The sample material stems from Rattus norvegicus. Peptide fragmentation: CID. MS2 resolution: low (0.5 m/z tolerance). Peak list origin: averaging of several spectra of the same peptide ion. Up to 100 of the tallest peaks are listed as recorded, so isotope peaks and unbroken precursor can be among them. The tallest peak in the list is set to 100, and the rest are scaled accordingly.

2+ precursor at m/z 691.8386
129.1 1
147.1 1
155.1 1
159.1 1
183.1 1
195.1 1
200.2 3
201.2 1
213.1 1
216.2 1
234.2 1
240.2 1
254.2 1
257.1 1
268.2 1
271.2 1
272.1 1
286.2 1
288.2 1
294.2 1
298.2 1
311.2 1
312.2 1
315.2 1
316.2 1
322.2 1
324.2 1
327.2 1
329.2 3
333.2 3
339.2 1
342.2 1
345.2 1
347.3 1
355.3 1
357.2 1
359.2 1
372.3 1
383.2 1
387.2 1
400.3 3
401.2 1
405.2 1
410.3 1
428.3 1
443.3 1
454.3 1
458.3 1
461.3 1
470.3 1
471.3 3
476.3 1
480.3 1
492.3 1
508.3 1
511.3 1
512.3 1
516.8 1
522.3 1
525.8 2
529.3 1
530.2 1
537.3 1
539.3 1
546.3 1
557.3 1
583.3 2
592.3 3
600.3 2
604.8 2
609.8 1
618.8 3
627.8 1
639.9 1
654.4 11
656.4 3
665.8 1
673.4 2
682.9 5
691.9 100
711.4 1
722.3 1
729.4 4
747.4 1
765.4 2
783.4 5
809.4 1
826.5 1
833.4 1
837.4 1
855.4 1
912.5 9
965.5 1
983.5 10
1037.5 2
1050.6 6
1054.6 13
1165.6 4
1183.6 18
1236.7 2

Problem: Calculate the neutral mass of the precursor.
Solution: Neutral mass = 2 × (m/z − 1.00728) = 1381.663 Da.

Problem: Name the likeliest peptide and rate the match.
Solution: AKEAAEEPSHWK
Estimated confidence: 0.99

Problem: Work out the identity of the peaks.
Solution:
| m/z | ion |
|---|---|
| 129.1 | y1-H2O |
| 200.2 | b2 |
| 311.2 | b3-H2O |
| 329.2 | b3 |
| 333.2 | y2 |
| 383.2 | b4-NH3 |
| 400.3 | b4 |
| 401.2 | b4 13C |
| 470.3 | y3 |
| 471.3 | b5 |
| 525.8 | b10^2+ |
| 539.3 | y4-H2O |
| 557.3 | y4 |
| 583.3 | b6-NH3 |
| 592.3 | y10^2+ |
| 600.3 | b6 |
| 618.8 | b11^2+ |
| 654.4 | y5 |
| 656.4 | y11^2+ |
| 682.9 | precursor-H2O^2+ |
| 711.4 | b7-H2O |
| 729.4 | b7 |
| 765.4 | y6-H2O |
| 783.4 | y6 |
| 912.5 | y7 |
| 965.5 | y8-H2O |
| 983.5 | y8 |
| 1037.5 | y9-NH3 |
| 1050.6 | b10 |
| 1054.6 | y9 |
| 1165.6 | y10-H2O |
| 1183.6 | y10 |
| 1236.7 | b11 |